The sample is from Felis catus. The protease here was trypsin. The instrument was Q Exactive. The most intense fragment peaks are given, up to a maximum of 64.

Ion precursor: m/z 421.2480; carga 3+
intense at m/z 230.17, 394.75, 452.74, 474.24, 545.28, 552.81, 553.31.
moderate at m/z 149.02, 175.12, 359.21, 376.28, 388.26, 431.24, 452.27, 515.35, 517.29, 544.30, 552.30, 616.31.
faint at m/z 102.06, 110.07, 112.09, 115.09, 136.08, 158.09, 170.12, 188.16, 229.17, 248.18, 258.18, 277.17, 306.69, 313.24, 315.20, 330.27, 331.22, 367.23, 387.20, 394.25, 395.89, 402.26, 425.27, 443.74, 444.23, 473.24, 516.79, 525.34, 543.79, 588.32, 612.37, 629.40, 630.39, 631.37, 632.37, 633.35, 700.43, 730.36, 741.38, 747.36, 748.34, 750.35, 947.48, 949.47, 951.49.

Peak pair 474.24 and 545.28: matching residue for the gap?
A difference of 71.04 is observed; it matches alanine (A), residue mass 71.04.

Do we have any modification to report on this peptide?
Yes. To be listed: a TMT 6/10/11-plex tag on the N-terminus and a TMT 6/10/11-plex tag on K7.

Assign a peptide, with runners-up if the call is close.
(+229.16)-EDAANRK(+229.16) (very strong)

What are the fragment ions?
[(102.06, "E immonium"), (112.09, "R-17 immonium"), (230.17, "whole tag"), (258.18, "y2-17^2"), (315.20, "y3-17^2"), (331.22, "a1"), (359.21, "b1"), (376.28, "y1"), (394.75, "y5^2"), (443.74, "b6^2"), (452.27, "y6^2"), (474.24, "b2"), (515.35, "y2-17"), (517.29, "a3"), (545.28, "b3"), (588.32, "a4"), (616.31, "b4"), (629.40, "y3-17"), (631.37, "parent^2"), (700.43, "y4-17"), (730.36, "b5")]